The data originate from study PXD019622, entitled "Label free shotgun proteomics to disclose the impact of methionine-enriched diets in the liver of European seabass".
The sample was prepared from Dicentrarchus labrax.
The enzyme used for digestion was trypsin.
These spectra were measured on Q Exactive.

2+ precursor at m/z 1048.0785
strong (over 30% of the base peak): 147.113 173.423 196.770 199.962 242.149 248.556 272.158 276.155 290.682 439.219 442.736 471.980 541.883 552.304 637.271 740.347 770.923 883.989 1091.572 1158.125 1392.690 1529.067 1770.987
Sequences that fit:
1) IQTYLQSTRPIIELYEK (0.90)
Modified residues: none; Formula: C96H155N23O29; Monoisotopic mass: 2094.1361 Da; Intensity explained: 29%; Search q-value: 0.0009
Peak identities:
ion	m/z
y1	147.113
b2	242.149
y2	276.155
y3	439.219
y4	552.304
b9	1091.572